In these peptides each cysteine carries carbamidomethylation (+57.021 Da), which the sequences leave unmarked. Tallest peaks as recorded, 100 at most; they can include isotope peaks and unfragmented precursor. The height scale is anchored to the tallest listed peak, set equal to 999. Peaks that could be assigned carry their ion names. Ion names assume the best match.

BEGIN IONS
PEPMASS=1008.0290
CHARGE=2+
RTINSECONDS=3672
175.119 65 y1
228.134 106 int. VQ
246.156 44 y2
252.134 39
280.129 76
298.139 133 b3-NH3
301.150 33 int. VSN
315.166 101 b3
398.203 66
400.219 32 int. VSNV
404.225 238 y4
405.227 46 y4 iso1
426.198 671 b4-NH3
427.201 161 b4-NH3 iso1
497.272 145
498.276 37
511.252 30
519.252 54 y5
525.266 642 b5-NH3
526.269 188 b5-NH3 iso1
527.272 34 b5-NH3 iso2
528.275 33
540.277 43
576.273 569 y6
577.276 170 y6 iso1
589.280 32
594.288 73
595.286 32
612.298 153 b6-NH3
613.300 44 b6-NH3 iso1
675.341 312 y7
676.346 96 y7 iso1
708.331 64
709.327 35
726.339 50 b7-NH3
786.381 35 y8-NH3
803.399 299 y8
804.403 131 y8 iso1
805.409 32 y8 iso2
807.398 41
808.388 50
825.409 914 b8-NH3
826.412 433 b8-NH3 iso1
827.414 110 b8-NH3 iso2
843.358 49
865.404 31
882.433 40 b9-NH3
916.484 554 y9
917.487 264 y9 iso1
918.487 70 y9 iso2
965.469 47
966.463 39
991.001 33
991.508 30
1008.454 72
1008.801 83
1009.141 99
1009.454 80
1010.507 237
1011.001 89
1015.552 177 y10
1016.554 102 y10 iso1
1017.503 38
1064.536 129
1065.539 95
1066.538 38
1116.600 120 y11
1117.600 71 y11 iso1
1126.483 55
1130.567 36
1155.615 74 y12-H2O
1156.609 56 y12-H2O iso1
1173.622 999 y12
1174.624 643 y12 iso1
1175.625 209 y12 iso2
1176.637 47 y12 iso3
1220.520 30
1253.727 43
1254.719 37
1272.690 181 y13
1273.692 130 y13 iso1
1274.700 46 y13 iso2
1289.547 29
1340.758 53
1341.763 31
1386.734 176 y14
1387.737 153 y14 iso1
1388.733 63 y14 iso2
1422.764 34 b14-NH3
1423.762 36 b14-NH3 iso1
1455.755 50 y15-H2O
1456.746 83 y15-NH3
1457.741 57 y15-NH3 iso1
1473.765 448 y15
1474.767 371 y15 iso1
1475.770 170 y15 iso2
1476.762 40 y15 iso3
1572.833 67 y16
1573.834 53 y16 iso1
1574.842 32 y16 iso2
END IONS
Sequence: QSVQVSNVGTVLQVGDGTAR
Assignment confidence: 98%
Molecular formula: C83H143N27O31
Calculated monoisotopic mass: 2014.0443 Da
Precursor error: -0.4 ppm
Matched intensity: 83%
Backbone bonds with an ion: 16 of 19
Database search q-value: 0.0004
Source protein: ATP synthase subunit alpha (atpA, P27179)
Species: Synechocystis sp.
Neutral mass: 2014.043 Da
Peptide ends: one end was not made by the enzyme

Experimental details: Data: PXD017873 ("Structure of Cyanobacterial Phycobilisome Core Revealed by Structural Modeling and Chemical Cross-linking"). The sample material stems from Synechocystis sp. PCC 6803 substr. GT-S. Digestion: trypsin. Mass spectrometer: Q Exactive HF.